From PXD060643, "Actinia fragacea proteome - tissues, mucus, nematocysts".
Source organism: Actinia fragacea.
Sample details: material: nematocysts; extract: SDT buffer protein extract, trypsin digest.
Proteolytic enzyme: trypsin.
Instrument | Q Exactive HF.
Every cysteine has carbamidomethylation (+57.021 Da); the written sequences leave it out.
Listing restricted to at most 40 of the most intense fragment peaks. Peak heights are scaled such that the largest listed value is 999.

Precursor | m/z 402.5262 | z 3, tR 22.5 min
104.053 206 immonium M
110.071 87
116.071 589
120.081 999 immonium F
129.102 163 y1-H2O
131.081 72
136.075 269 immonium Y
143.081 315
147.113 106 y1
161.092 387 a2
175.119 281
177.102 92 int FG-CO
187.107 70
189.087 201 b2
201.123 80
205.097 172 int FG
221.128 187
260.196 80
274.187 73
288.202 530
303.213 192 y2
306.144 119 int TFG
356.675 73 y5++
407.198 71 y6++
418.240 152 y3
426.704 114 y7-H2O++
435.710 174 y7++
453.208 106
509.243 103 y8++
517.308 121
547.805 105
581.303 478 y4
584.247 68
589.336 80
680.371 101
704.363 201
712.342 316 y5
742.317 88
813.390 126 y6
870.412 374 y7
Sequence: STFGTMYDRK
Confidence: 99%
Runners-up: none
PTMs: none; Calculated monoisotopic mass: 1204.5547 Da; Mass error: +1.7 ppm; Matched intensity: 60%; Backbone bonds with an ion: 8 of 9; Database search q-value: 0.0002; Observed mass: 1204.557 Da